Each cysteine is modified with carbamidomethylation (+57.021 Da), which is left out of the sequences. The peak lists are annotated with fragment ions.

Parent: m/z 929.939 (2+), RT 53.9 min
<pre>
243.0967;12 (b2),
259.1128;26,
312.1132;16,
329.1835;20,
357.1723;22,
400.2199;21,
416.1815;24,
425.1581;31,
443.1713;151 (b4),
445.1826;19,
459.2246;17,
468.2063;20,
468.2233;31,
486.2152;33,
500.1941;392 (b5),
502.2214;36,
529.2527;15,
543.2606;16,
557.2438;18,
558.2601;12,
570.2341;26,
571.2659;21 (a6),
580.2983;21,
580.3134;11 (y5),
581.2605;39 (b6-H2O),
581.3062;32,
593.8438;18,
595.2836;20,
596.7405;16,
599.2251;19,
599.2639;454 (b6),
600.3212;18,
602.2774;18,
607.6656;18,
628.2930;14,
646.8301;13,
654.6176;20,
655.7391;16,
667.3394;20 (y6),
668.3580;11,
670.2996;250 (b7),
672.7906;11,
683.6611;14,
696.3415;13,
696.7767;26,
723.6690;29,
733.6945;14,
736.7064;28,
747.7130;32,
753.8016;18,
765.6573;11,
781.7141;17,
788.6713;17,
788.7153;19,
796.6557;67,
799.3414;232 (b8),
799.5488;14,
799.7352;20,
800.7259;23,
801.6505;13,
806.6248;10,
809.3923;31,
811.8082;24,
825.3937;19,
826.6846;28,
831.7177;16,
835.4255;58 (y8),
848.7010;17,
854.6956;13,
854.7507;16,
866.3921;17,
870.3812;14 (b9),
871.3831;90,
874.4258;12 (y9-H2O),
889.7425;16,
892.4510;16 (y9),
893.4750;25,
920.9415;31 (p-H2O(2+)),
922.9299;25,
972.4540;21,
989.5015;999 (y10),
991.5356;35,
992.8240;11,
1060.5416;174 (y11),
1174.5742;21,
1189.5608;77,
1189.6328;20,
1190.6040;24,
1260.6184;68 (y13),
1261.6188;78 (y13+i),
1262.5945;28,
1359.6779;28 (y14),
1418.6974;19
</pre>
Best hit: (+42.01)-AEAEGVAEAPGPASGQTFK (0.99)
Modified residues: acetylation on the N-terminus; Monoisotopic mass: 1857.8745 Da; Matched intensity: 65%; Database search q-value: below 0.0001; Protein: Reticulophagy regulator family member 3 (RETREG3, E1BBW7); Location: 2-20; Protein's organism: Bos taurus; Neutral mass: 1857.863 Da; Order not shown by the fragments: A1-E2, A3-E4, P12-A13, G15-K19

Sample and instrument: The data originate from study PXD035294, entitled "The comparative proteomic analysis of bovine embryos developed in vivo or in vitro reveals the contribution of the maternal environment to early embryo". This one is from Bos taurus. enzyme=trypsin. Note that the instrument was timsTOF.